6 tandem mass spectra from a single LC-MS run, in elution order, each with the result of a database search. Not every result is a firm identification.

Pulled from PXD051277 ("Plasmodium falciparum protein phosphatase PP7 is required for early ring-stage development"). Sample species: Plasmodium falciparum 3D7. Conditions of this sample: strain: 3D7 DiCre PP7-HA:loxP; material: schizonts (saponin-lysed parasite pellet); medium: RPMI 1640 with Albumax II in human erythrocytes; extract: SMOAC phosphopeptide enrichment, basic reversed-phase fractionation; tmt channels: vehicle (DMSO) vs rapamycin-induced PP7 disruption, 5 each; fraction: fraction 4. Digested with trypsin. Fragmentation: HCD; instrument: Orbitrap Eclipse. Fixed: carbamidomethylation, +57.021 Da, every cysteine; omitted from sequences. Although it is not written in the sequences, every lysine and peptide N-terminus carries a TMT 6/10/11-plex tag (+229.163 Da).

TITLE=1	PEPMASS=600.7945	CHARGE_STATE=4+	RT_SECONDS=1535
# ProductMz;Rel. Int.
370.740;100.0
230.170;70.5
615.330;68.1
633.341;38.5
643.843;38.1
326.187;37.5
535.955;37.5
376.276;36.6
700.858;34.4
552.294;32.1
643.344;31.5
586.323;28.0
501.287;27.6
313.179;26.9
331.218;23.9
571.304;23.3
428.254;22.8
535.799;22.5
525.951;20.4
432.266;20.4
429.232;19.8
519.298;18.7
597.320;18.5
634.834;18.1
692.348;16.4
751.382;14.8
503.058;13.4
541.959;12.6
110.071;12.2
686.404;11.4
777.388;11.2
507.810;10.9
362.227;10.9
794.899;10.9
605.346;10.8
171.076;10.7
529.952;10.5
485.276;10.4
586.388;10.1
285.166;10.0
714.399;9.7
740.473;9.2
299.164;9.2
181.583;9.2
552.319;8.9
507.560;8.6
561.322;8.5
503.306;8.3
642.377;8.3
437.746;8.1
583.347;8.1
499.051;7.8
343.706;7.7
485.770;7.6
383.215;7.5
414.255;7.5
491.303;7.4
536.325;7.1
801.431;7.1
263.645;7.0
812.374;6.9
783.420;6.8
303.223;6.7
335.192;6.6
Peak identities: 110.071 is H immonium, 230.170 is whole tag, 303.223 is a(1), 331.218 is b(1), 362.227 is y(4)-NH3^2, 370.740 is y(4)^2, 376.276 is y(1), 414.255 is b(2)-H2O, 428.254 is y(5)^2, 429.232 is y(9)^3, 432.266 is b(2), 485.276 is y(6)^2, 491.303 is a(3), 501.287 is b(3)-H2O, 519.298 is b(3), 535.799 is y(7)^2, 586.323 is y(8)^2, 586.388 is y(3)-NH3, 605.346 is a(4), 615.330 is b(4)-H2O, 633.341 is b(4), 634.834 is y(9)-NH3^2, 643.344 is y(9)^2, 643.843 is y(9)^2 iso1, 692.348 is y(10)-NH3^2, 700.858 is y(10)^2, 714.399 is b(5)-H2O, 740.473 is y(4), 751.382 is y(11)^2, 801.431 is b(6)-H3PO4
Best candidate: TTSNVS[Phospho]TN[Deamidated]NTTNDHARK
Match confidence: 0.75
Other possibilities: TTSNVS[Phospho]TNN[Deamidated]TTNDHARK 0.15

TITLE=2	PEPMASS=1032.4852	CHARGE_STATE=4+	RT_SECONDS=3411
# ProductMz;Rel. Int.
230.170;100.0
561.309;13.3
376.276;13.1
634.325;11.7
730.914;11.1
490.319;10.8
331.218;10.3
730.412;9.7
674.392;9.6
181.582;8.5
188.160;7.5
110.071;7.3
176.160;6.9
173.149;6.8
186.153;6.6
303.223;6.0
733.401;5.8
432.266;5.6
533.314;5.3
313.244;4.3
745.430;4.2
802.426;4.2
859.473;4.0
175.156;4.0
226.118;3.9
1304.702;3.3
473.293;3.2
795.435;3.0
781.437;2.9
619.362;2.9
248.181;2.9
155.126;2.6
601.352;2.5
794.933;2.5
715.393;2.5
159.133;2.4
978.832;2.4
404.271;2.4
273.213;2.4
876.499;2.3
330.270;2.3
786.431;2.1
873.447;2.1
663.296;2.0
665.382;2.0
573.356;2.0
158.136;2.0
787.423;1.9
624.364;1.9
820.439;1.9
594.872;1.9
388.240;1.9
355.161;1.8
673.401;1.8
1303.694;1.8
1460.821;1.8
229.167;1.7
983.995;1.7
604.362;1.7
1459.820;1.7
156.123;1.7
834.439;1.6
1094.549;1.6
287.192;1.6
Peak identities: 230.170 is whole tag, 303.223 is a(1), 331.218 is b(1), 355.161 is internal EPQ, 376.276 is y(1), 404.271 is a(2), 432.266 is b(2), 473.293 is y(2)-NH3, 490.319 is y(2), 533.314 is a(3), 561.309 is b(3), 601.352 is y(3)-H2O, 619.362 is y(3), 674.392 is b(4), 715.393 is y(4)-H2O, 730.412 is b(9)^2, 730.914 is b(9)^2 iso1, 733.401 is y(4), 745.430 is b(5), 794.933 is b(10)^2, 795.435 is b(10)^2 iso1, 802.426 is y(5)-H2O, 820.439 is y(5), 859.473 is b(6), 1459.820 is b(9), 1460.821 is b(9) iso1
Best candidate: TTELANKQDEPQEEN[Deamidated]GNEDT[Phospho]S[Phospho]KSNENK
Match confidence: 0.50
Other possibilities: TTELANKQDEPQEENGN[Deamidated]EDT[Phospho]S[Phospho]KSNENK 0.10; TTELANKQDEPQEENGNEDT[Phospho]SKS[Phospho]NENK isolated at M+1 0.10; TTELANKQDEPQEENGNEDT[Phospho]S[Phospho]KSNENK isolated at M+1 0.10

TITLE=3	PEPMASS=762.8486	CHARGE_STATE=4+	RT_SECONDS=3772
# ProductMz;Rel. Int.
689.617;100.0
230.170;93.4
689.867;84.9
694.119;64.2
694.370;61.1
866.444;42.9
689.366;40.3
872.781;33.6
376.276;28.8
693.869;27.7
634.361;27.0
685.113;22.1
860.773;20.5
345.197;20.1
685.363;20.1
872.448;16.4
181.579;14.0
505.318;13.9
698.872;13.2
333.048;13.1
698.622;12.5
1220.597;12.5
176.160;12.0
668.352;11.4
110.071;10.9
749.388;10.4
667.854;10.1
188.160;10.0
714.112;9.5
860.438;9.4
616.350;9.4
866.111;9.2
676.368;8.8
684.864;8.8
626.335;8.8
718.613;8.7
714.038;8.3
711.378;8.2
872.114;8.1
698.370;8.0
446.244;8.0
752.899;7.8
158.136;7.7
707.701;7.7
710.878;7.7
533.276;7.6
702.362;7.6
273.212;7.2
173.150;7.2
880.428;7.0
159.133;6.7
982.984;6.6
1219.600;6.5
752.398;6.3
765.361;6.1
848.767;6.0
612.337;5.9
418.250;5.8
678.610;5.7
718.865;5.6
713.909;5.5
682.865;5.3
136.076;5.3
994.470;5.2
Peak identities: 136.076 is Y immonium, 230.170 is whole tag, 345.197 is b(1), 376.276 is y(1), 418.250 is a(2), 446.244 is b(2), 505.318 is y(2), 533.276 is b(3), 616.350 is y(3)-H2O, 626.335 is b(7)-H3PO4^2, 634.361 is y(3), 667.854 is y(7)-NH3^2, 668.352 is y(7)-NH3^2 iso1, 676.368 is y(7)^2, 710.878 is y(8)-H3PO4^2, 711.378 is y(8)-H3PO4^2 iso1, 749.388 is y(4), 765.361 is b(5)-H3PO4, 880.428 is y(5), 994.470 is y(6), 1220.597 is b(6)
Best candidate: DTSYS[Phospho]KET[Phospho]S[Phospho]KNMDEEK
Match confidence: 0.75
Other possibilities: DTS[Phospho]YSKET[Phospho]S[Phospho]KNMDEEK 0.15; DTSY[Phospho]SKET[Phospho]S[Phospho]KNMDEEK 0.05

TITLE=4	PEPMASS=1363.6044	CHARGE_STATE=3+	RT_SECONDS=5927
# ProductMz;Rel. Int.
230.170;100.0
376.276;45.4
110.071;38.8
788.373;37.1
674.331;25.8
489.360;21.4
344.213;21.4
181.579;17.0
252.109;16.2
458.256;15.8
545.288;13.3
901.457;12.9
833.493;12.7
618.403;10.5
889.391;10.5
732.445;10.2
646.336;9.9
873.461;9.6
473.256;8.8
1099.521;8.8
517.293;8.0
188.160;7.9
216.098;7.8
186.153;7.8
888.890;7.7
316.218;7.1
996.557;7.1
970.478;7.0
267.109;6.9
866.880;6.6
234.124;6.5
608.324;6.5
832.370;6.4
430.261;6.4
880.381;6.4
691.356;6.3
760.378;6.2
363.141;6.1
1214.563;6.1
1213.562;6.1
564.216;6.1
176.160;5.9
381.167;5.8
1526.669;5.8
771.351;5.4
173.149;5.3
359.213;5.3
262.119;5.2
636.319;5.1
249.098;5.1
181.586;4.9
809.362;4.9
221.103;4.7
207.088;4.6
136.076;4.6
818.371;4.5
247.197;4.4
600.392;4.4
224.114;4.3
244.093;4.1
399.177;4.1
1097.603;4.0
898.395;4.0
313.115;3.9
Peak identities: 110.071 is H immonium, 136.076 is Y immonium, 216.098 is internal NT, 224.114 is internal HN-CO, 230.170 is whole tag, 234.124 is internal NF-CO, 244.093 is internal EN, 249.098 is internal EH-H2O, 252.109 is internal HN, 262.119 is internal NF, 267.109 is internal EH, 316.218 is a(1), 344.213 is b(1), 376.276 is y(1), 399.177 is internal HNF, 430.261 is a(2), 458.256 is b(2), 489.360 is y(2), 517.293 is a(3), 545.288 is b(3), 600.392 is y(3)-H2O, 618.403 is y(3), 646.336 is a(4), 674.331 is b(4), 732.445 is y(4), 760.378 is a(5), 771.351 is b(5)-NH3, 788.373 is b(5), 833.493 is y(5), 873.461 is a(6), 901.457 is b(6), 970.478 is b(7)-H3PO4, 996.557 is y(6), 1097.603 is y(7), 1099.521 is b(8)-H3PO4, 1213.562 is b(9)-H3PO4, 1214.563 is b(9)-H3PO4 iso1
Best candidate: NNSENIS[Phospho]ENS[Phospho]NEHNFIVSNENTNTYTNELK isolated at M+1
Match confidence: 0.40
Other possibilities: NNSENIS[Phospho]ENSNEHNFIVS[Phospho]NENTNTYTNELK isolated at M+1 0.30; NNSENIS[Phospho]ENSNEHNFIVSNENT[Phospho]NTYTNELK isolated at M+1 0.15

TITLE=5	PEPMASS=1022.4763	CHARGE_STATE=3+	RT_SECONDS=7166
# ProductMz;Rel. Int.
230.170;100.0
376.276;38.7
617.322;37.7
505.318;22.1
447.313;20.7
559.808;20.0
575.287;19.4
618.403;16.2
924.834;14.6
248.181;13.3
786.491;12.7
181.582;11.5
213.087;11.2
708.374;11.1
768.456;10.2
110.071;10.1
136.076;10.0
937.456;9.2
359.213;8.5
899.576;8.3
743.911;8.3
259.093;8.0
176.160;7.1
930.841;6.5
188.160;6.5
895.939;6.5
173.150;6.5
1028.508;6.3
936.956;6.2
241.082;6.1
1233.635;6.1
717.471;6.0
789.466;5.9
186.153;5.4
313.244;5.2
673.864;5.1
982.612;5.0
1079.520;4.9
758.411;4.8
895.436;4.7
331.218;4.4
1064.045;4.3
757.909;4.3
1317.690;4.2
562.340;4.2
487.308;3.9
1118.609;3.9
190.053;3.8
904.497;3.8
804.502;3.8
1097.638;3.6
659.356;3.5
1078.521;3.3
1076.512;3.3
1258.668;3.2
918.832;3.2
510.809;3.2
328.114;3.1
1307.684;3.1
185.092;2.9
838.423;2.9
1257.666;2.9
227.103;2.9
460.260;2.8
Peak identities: 230.170 is whole tag, 331.218 is a(1), 359.213 is b(1), 376.276 is y(1), 460.260 is b(2), 487.308 is y(2)-H2O, 505.318 is y(2), 559.808 is b(6)^2, 575.287 is b(3), 617.322 is b(7)^2, 618.403 is y(3), 659.356 is internal DKAD, 673.864 is b(8)^2, 708.374 is b(9)-H3PO4^2, 717.471 is y(4), 757.909 is b(10)-H3PO4^2, 758.411 is b(10)-H3PO4^2 iso1, 786.491 is y(5)-H3PO4, 895.436 is b(12)-H3PO4^2, 895.939 is b(12)-H3PO4^2 iso1, 899.576 is y(6)-H3PO4, 1118.609 is b(6), 1233.635 is b(7)
Best candidate: ETDKADDIS[Phospho]VCDT[Phospho]IS[Phospho]VIEK
Match confidence: 0.99

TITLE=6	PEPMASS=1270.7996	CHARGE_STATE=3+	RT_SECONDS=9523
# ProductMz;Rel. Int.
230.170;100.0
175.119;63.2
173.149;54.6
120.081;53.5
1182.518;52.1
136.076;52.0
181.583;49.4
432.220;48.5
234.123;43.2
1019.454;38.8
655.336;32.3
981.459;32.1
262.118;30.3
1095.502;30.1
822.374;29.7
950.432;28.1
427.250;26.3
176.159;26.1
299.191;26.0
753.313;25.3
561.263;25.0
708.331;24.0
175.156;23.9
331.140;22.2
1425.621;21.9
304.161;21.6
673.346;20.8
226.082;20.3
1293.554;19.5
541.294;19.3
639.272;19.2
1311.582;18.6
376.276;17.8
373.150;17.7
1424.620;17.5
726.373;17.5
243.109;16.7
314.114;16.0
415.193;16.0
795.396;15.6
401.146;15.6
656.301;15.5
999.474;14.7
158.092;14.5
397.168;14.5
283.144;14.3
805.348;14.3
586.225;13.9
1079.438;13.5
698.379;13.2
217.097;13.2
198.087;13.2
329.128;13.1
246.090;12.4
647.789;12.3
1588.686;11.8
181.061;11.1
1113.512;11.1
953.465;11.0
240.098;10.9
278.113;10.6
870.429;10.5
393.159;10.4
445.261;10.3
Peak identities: 120.081 is F immonium, 136.076 is Y immonium, 158.092 is y(1)-NH3, 175.119 is y(1), 230.170 is whole tag, 234.123 is internal NF-CO, 243.109 is internal QN, 246.090 is internal MN, 262.118 is internal NF, 304.161 is y(2), 393.159 is internal MNF, 397.168 is b(1), 415.193 is y(3)-NH3, 427.250 is b(2)-H3PO4, 432.220 is y(3), 541.294 is b(3)-H3PO4, 561.263 is y(4), 639.272 is b(3), 655.336 is b(4)-H3PO4, 708.331 is y(5), 726.373 is b(5)-H3PO4, 753.313 is b(4), 805.348 is y(6)-NH3, 822.374 is y(6), 870.429 is b(7)-H3PO4, 950.432 is y(8), 999.474 is b(8)-H3PO4, 1019.454 is y(9)-H3PO4, 1079.438 is b(8)-H2O, 1113.512 is b(9)-H3PO4, 1182.518 is y(10)-H3PO4, 1424.620 is y(12)-H3PO4, 1425.621 is y(12)-H3PO4 iso1
Best candidate: S[Phospho]QNNASGENFS[Phospho]QMNFY[Phospho]NQYS[Phospho]GANFEQER
Match confidence: 0.98